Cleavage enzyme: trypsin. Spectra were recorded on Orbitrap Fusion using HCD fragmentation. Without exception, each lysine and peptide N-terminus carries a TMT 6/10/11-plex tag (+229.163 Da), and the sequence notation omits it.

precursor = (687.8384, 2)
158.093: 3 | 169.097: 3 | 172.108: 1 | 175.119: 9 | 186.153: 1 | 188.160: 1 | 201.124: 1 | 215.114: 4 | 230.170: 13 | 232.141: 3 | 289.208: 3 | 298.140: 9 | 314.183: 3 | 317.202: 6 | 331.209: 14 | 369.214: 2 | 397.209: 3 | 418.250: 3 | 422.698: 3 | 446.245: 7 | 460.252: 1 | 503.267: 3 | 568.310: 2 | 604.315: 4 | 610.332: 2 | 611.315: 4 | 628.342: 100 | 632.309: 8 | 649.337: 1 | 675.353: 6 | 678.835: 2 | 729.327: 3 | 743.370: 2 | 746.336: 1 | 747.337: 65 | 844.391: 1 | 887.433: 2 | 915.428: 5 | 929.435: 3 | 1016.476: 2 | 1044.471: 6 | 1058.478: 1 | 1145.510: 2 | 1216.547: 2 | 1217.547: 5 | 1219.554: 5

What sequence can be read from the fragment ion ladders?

Since the precursor at m/z 687.8384 has charge 2+, its neutral mass is 1373.662 Da.

With water plus a proton (19.018) as the starting point, the y ladder from the C-terminus reads:
y1 175.119: +156.101 = R
y2 232.141: +57.022 = G
y3 331.209: +99.068 = V
y4 460.252: +129.043 = E
y6 628.342: +168.090 = tentatively A + P, order unknown
y7 743.370: +115.028 = D
y? 929.435: +186.065 = tentatively W, or A + D, or E + G, order unknown
y? 1058.478: +129.043 = E
Whole peptide (MH+) minus the last y ion: 316.19 = S with the terminal +229.16

b series, read from the N-terminus, starting from a proton (1.007):
b1 317.202: +316.195 = S with the terminal +229.16
b2 446.245: +129.043 = E
b3 503.267: +57.022 = G
b4 632.309: +129.042 = E
b5 747.337: +115.028 = D
b6 844.391: +97.054 = P
b7 915.428: +71.037 = A
b8 1044.471: +129.043 = E
How far from the last b ion to MH+ minus water? 312.19 = a mass that would fit R + R

matched_peptide = SEGEDPAEVGR; calculated_mass = 1373.663 Da.

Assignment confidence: 0.99
What each peak is: y1-NH3 = 158.093, PA internal = 169.097, y1 = 175.119, y2-NH3 = 215.114, whole tag = 230.170, y2 = 232.141, a1 = 289.208, PAE internal = 298.140, y3-NH3 = 314.183, b1 = 317.202, y3 = 331.209, PAEV internal = 397.209, a2 = 418.250, b2 = 446.245, y4 = 460.252, b3 = 503.267, a4 = 604.315, y6-H2O = 610.332, y6-NH3 = 611.315, y6 = 628.342, b4 = 632.309, precursor-H2O^2 = 678.835, b5-H2O = 729.327, y7 = 743.370, b5 = 747.337, b6 = 844.391, a7 = 887.433, b7 = 915.428, y9 = 929.435, a8 = 1016.476, b8 = 1044.471, y10 = 1058.478